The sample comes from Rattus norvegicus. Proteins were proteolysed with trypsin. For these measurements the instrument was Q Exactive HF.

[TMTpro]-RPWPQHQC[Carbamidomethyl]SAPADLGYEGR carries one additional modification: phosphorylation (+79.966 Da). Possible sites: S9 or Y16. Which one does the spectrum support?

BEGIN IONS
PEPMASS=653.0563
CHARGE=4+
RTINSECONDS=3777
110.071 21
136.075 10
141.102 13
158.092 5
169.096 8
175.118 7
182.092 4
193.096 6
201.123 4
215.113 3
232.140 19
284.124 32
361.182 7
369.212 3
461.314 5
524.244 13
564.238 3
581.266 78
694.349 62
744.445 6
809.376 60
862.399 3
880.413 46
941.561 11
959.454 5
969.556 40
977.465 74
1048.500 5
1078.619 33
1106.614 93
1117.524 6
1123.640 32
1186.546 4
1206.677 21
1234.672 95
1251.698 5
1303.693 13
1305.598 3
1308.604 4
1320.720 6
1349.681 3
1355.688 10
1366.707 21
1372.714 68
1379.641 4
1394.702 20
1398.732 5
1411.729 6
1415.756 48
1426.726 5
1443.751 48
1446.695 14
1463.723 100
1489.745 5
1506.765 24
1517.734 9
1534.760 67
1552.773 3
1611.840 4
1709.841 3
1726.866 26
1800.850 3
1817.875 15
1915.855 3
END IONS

The residue carrying it is S9: [TMTpro]-RPWPQHQC[Carbamidomethyl]S[Phospho]APADLGYEGR. It is S9, and not Y16, that fits y5 at 581.266, y6 at 694.349 and y9 at 977.465.

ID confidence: 99%
Marked peaks:
110.07	imm H
136.08	imm Y
141.10	internal AP-CO
158.09	y1-NH3
169.10	internal AP
175.12	y1
215.11	y2-NH3
232.14	y2
284.12	internal PAD
361.18	y3
461.31	b1
524.24	y4
564.24	y5-NH3
581.27	y5
694.35	y6
744.45	b3
809.38	y7
862.40	y8-H2O
880.41	y8
941.56	a5
959.45	y9-H2O
969.56	b5
977.47	y9
1048.50	y10
1078.62	a6
1106.61	b6
1117.52	y11-H3PO4
1206.68	a7
1234.67	b7
1366.71	a8
1394.70	b8
1463.72	b9-H3PO4
1534.76	b10-H3PO4
1817.88	b13-H3PO4
1915.86	b13